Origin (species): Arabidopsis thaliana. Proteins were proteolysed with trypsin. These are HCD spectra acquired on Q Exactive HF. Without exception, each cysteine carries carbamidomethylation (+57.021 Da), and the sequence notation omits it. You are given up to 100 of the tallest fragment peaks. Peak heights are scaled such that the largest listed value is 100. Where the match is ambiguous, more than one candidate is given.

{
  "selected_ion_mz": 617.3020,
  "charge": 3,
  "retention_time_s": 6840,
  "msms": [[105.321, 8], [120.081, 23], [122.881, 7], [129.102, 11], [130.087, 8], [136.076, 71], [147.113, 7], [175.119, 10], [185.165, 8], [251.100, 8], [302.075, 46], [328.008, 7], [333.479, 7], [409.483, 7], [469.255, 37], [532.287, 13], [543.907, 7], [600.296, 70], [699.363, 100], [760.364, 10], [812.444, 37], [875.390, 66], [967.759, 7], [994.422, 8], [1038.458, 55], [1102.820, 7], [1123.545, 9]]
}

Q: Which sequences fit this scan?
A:
#1 SRDQSVSDYIVMFFR (99%)

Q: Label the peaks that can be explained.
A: 120.081 immonium F | 136.076 immonium Y | 175.119 y1 | 469.255 y3 | 600.296 y4 | 699.363 y5 | 760.364 b7 | 812.444 y6 | 875.390 b8 | 1038.458 b9

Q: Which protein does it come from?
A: OVARIAN TUMOR DOMAIN-containing deubiquitinating enzyme 1 (OTU1, Q8LG98), residues 169 to 183; number of other genes with the same peptide: 2.